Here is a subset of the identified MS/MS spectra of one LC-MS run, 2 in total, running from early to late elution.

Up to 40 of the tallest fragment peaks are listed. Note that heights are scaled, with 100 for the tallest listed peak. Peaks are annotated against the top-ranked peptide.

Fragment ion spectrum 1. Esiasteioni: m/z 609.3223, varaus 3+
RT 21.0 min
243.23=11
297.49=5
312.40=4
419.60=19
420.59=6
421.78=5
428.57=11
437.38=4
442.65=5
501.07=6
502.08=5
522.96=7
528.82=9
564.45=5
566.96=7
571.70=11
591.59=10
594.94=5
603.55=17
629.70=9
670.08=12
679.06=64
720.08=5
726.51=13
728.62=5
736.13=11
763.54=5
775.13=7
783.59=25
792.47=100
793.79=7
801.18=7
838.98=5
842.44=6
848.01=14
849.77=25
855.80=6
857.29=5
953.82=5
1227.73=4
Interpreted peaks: y5+ 629.70, y7++ 437.38, y11++ 679.06, y12++ 736.13, y14++ 857.29, y14+++ 571.70, b2+ 243.23, y6-H2O+ 726.51, y7-H2O++ 428.57, y11-H2O++ 670.08, y14-H2O++ 848.01, precursor-H2O+++ 603.55
Candidate peptides: {"IELNPEKEEDEKKPK": "99%"}
Calculated mass: 1824.9469 Da | Bonds covered: 6 of 14 | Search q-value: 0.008 | Precursor neutral mass: 1824.945 Da

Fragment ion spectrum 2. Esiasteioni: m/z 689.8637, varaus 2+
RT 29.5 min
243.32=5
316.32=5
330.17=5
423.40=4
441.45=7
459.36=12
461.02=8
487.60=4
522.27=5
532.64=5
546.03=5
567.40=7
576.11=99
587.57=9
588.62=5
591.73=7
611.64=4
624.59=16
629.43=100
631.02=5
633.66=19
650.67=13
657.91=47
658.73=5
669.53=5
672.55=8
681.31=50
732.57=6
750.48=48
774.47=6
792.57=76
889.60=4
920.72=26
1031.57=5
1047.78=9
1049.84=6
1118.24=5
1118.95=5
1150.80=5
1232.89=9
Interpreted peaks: y5+ 532.64, y6+ 629.43, y7+ 792.57, y8+ 920.72, y8++ 461.02, y9+ 1049.84, y10+ 1150.80, y10++ 576.11, y11++ 633.66, b3+ 330.17, b4+ 459.36, b5+ 587.57, b6+ 750.48, b9+ 1047.78, b10+ 1118.95, b11+ 1232.89, y2-H2O+ 243.32, y6-H2O+ 611.64, y7-H2O+ 774.47, y11-H2O++ 624.59, b4-H2O+ 441.45, b6-H2O+ 732.57, precursor-H2O++ 681.31
Candidate peptides: {"IDTEKYPSLANK": "99%"}
Calculated mass: 1377.7140 Da | Bonds covered: 10 of 11 | Precursor neutral mass: 1377.713 Da

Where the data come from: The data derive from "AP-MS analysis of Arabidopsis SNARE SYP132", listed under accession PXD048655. This sample is of Arabidopsis thaliana origin. Experimental condition: material: plasma membrane fraction, GFP-trap co-immunoprecipitate. Proteolysis: trypsin. The instrument was LTQ Orbitrap Elite, and the fragmentation method was CID. Low-resolution MS/MS; allow 0.5 m/z on fragment masses.